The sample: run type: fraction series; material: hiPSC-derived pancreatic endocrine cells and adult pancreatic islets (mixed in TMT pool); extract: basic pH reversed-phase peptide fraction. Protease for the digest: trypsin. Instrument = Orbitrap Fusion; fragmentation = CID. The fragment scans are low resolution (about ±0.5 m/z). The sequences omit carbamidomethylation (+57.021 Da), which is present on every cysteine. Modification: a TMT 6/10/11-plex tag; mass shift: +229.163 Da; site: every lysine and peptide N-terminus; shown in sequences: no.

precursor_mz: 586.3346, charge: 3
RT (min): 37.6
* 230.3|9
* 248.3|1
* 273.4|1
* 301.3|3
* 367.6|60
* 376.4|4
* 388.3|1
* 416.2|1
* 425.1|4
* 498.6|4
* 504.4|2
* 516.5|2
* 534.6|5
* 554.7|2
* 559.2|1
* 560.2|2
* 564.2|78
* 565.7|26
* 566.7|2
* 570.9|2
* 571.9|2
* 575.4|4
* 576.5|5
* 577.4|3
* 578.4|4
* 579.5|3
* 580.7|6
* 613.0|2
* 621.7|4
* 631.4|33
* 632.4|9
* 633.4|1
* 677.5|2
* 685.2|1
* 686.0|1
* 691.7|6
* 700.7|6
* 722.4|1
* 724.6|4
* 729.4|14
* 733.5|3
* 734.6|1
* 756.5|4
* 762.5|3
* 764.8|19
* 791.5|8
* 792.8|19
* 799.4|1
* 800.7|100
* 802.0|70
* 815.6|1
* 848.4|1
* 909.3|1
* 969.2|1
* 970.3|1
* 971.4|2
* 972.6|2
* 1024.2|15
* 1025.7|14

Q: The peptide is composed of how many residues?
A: 9 residues.

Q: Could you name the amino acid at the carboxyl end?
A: It is lysine (K).

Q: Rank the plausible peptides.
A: ASQDMFDKK
Confidence in the match: 99%

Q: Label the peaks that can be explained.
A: 376.4 = y1, 733.5 = y2, 367.6 = y2²⁺, 425.1 = y3²⁺, 498.6 = y4²⁺, 564.2 = y5²⁺, 621.7 = y6²⁺, 729.4 = y8²⁺, 301.3 = b1, 631.4 = b4, 762.5 = b5, 1024.2 = b7, 691.7 = b8²⁺, 580.7 = precursor-H2O³⁺, 632.4 = b4+i, 734.6 = y2+i

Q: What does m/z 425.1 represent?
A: mz=425.1; ion=y3²⁺; description=the last 3 residues (DKK), charge 2+

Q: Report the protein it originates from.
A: Hydroxymethylglutaryl-CoA synthase, mitochondrial (HMGCS2, P54868), residues 359 to 367.

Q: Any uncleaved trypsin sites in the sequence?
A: 1 in total, after K8.